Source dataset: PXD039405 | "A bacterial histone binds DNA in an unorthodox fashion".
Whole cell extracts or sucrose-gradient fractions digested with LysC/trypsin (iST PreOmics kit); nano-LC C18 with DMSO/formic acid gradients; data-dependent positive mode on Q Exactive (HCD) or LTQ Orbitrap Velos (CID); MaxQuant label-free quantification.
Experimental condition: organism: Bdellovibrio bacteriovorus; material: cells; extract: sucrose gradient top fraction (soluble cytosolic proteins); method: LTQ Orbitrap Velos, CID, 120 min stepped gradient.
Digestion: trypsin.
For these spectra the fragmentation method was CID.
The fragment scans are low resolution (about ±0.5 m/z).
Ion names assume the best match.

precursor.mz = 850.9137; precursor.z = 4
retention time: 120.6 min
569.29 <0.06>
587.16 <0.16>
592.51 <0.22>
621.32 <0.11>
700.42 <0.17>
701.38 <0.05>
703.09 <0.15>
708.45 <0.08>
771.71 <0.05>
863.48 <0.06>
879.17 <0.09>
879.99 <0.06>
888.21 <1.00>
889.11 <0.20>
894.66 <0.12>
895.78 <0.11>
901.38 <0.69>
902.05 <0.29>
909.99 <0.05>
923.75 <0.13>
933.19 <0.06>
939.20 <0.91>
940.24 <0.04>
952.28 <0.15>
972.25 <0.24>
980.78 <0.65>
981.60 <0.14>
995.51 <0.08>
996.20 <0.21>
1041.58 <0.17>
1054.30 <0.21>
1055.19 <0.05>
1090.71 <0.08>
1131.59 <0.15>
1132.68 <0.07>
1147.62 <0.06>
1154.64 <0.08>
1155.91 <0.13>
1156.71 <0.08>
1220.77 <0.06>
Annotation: 888.21 is y17^2, 592.51 is y17^3, 923.75 is y18^2, 952.28 is y19^2, 980.78 is y20^2, 1054.30 is y21^2, 703.09 is y21^3, 1155.91 is y23^2, 1220.77 is y24^2, 901.38 is y26^3, 939.20 is y27^3, 587.16 is b6, 700.42 is b7, 1147.62 is b11, 879.17 is y17-H2O^2, 569.29 is b6-H2O, 909.99 is b18-H2O^2, 1090.71 is b10 or y32^3, 701.38 is b7+i
Peptide: MGDIAVINFEGFM[+15.9949]GGAPLENGSGTDHHLELGAK
Estimated probability: 0.90
Formula: C147H226N40O49S2
Monoisotopic mass: 3399.5864 Da
Matched intensity: 67%
Cleavages seen: 10 of 32
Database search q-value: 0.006
Order not shown by the fragments: M1-V6, N8-F9, P17-K33